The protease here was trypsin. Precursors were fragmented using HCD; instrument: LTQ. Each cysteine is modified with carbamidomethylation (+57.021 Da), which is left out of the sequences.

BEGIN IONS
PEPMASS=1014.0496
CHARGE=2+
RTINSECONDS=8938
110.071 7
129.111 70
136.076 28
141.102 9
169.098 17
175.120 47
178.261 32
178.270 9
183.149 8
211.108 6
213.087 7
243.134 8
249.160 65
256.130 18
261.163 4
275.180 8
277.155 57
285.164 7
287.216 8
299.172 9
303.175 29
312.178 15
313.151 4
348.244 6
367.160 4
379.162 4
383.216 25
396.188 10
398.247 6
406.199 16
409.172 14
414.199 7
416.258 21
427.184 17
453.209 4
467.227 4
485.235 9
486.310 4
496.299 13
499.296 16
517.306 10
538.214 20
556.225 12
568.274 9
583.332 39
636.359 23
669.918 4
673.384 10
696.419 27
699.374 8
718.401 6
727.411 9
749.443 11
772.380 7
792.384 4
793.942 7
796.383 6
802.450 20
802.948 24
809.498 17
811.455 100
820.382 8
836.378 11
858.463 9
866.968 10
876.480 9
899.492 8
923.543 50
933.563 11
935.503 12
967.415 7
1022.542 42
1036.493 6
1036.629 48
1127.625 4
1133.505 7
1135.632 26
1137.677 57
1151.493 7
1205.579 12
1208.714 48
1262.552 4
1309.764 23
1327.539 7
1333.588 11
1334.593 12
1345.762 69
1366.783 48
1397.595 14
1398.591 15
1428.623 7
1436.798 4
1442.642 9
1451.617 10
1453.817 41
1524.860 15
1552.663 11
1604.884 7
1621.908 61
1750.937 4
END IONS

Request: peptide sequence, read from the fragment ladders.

Neutral precursor mass: 2026.085 Da, from m/z 1014.0496 at charge 2+.

y series from the C-terminal end, starting value H2O + H+ (19.018):
y1 175.120: +156.102 = R
y2 312.178: +137.058 = H
y3 383.216: +71.038 = A
y4 496.299: +113.083 = L/I
y5 583.332: +87.033 = S
y6 696.419: +113.087 = L/I
y7 809.498: +113.079 = L/I
y8 923.543: +114.045 = N
y9 1036.629: +113.086 = L/I
y10 1137.677: +101.048 = T
y11 1208.714: +71.037 = A
y12 1309.764: +101.050 = T
y13 1366.783: +57.019 = G
y14 1453.817: +87.034 = S
y15 1524.860: +71.043 = A
y16 1621.908: +97.048 = P
y17 1750.937: +129.029 = E
From the end of the y ladder to the whole peptide (MH+): 276.15 = maybe L/I + Y; order not shown

For the b series, read from the N-terminus and start from a proton (1.007):
b2 277.155: +276.148 = maybe L/I + Y; order not shown
b3 406.199: +129.044 = E

Combined: <gap 276.148>EPASGTATLNLLSLAHR. These steps give only the mass of each gap. Mass does not tell L from I, so L stands for either.

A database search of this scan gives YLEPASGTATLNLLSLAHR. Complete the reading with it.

YL weighs 276.147, for the gap of 276.148.
Peptide mass: 2026.085 Da (calculated).

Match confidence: 0.99
Fragment annotation: 175.120 [y1]; 312.178 [y2]; 383.216 [y3]; 496.299 [y4]; 583.332 [y5]; 696.419 [y6]; 809.498 [y7]; 923.543 [y8]; 1036.629 [y9]; 1137.677 [y10]; 1208.714 [y11]; 1309.764 [y12]; 1366.783 [y13]; 1453.817 [y14]; 727.411 [y14++]; 1524.860 [y15]; 1621.908 [y16]; 811.455 [y16++]; 1750.937 [y17]; 277.155 [b2]; 406.199 [b3]; 1436.798 [y14-NH3]; 718.401 [y14-H2O++]; 1604.884 [y16-NH3]; 802.450 [y16-H2O++]; 802.948 [y16-NH3++]; 866.968 [y17-H2O++]; 485.235 [b4-H2O]; 249.160 [a2]; 141.102 [internal-PA-CO]; 169.098 [internal-PA]; 243.134 [internal-LE]; 256.130 [internal-PAS]; 313.151 [internal-PASG]; 414.199 [internal-PASGT]; 110.071 [Imm-H]; 136.076 [Imm-Y]